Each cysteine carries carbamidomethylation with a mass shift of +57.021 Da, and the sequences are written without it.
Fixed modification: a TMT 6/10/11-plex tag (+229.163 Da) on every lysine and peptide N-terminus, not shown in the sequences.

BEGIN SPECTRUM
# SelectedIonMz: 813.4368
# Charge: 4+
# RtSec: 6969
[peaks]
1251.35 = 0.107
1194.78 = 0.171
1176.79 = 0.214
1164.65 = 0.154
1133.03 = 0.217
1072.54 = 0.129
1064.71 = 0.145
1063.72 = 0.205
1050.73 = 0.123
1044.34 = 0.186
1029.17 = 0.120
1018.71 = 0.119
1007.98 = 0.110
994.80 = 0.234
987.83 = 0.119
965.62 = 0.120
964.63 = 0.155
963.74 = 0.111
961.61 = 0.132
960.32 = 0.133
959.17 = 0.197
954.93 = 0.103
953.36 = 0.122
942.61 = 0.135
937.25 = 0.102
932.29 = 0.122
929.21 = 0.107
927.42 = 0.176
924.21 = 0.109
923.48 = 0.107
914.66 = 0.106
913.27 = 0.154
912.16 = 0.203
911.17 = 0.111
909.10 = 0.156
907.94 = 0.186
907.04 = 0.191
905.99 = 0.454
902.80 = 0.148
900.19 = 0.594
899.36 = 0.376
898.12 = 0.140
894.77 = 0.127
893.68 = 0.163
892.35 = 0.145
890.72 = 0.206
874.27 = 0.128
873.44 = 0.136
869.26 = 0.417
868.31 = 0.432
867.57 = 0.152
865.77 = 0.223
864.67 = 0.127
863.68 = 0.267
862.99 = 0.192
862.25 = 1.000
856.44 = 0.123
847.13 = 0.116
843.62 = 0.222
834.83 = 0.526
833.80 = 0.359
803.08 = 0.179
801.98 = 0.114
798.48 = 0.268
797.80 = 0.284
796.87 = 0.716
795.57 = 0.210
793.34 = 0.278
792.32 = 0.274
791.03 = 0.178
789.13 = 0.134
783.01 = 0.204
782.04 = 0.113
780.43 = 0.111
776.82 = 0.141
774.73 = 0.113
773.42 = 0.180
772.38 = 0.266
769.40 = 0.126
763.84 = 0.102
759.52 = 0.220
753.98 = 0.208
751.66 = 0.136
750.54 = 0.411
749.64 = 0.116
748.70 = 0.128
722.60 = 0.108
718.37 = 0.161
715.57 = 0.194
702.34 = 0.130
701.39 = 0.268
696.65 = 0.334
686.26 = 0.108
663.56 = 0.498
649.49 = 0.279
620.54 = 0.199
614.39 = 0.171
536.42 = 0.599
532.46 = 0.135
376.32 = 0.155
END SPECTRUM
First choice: KAYWQVHMDQLEVGN(+0.98)ELTLCK - high
Modified residues: deamidation on N15
Chemical formula: C137[13C]12H235N32[15N]3O41S2
Monoisotopic mass: 3249.7135 Da
Share of listed intensity explained: 28%
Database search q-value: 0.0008
Measured neutral mass: 3249.718 Da
Peak annotations: 376.32 -> y1; 536.42 -> y2; 649.49 -> y3; 663.56 -> b12^3+; 696.65 -> b13^3+ or y10^2+; 750.54 -> y4; 751.66 -> y4 M+1; 796.87 -> b16^3+; 834.83 -> b17^3+; 863.68 -> y5; 864.67 -> y5 M+1; 868.31 -> b18^3+; 905.99 -> b19^3+; 994.80 -> b12^2+; 1044.34 -> b13^2+; 1164.65 -> y8; 1194.78 -> b16^2+; 1251.35 -> b17^2+

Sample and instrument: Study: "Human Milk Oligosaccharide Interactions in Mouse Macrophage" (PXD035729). Species sampled: Mus musculus. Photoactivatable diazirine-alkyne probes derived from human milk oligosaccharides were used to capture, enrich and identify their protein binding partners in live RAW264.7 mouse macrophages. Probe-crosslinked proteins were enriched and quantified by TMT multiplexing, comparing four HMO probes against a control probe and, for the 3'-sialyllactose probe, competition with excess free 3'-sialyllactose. The sample: strain: RAW 264.7; material: macrophage cells; extract: streptavidin enrichment of probe-crosslinked proteins. The protease used was trypsin. MS/MS fragmentation: CID. Fragments were measured at unit resolution, so match them within 0.5 m/z.